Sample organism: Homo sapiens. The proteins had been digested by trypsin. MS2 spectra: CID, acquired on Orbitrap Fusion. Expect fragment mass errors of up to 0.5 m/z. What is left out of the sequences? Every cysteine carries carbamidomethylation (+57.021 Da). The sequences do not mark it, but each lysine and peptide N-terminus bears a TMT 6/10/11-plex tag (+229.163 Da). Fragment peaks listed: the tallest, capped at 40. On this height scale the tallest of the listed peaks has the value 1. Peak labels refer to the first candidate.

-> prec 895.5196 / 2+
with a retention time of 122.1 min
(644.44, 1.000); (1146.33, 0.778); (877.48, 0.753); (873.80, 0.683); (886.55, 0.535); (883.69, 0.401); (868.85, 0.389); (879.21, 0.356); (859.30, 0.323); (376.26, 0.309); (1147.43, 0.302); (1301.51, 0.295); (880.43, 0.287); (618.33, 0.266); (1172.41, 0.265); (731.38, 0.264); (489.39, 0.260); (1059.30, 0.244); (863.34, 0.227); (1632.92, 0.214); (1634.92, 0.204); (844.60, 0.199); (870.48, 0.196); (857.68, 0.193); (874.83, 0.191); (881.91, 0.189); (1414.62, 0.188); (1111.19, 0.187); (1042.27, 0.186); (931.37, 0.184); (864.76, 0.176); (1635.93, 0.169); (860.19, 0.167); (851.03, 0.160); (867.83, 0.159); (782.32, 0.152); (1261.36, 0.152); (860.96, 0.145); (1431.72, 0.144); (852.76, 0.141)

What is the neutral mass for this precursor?
1789.025 Da, i.e. (m/z − 1.00728) × 2.

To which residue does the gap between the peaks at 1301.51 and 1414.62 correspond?
The gap amounts to 113.11; the matching residue is leucine or isoleucine (L/I) at residue mass 113.08.

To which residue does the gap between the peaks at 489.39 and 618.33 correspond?
The gap amounts to 128.94; the matching residue is glutamate (E) at residue mass 129.04.

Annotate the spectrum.
376.26  y1
489.39  y2
618.33  y3
644.44  b4
731.38  y4 or b5
844.60  y5
859.30  b6
860.19  b6 iso1
886.55  precursor-18(2+)
931.37  y6
1059.30  b8 or y7
1146.33  y8
1147.43  y8 iso1
1172.41  b9
1301.51  b10
1414.62  b11
1431.72  y11

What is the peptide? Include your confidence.
  EGIDSQSLIELK (99%)

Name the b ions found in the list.
b4, b6, b9, b10 and b11.

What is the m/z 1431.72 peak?
Ion y11 is the peak at m/z 1431.72: the last 11 residues (GIDSQSLIELK), charge 1+.

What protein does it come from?
Centrosomal protein of 120 kDa (CEP120, Q8N960), residues 341 to 352.

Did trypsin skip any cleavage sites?
Count: 0.